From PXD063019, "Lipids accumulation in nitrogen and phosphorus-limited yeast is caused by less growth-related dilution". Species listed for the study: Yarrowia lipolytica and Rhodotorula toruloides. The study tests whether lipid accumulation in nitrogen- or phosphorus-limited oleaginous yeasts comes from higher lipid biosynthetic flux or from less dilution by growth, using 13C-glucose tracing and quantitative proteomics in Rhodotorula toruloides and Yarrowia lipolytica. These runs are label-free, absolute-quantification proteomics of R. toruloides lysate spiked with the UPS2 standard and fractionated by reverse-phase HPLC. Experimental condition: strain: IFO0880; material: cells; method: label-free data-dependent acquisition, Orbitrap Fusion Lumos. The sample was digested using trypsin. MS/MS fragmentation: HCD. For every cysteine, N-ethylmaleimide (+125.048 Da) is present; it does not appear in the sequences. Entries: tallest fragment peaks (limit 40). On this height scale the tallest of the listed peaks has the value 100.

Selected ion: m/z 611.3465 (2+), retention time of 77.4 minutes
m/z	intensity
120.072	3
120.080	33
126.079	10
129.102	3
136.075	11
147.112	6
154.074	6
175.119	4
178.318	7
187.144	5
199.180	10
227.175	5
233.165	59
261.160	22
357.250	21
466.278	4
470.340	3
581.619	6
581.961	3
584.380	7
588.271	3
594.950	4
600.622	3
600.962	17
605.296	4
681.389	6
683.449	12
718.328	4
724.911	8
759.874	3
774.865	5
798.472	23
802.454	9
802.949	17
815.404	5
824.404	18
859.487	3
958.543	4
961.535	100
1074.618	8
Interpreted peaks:
* 147.112 = y1+
* 357.250 = y3+
* 584.380 = y5+
* 683.449 = y6+
* 798.472 = y7+
* 961.535 = y8+
* 1074.618 = y9+
* 261.160 = b2+
* 129.102 = y1-H2O+
* 233.165 = a2+
* 120.080 = immonium F
* 136.075 = immonium Y
Best hit: FLYDVNLPIK (confidence 99%)
PTMs: none
Formula: C60H92N12O15
Explained intensity: 63%
Bonds covered: 7 of 9
Order taken from the database: N6-L7, P8-I9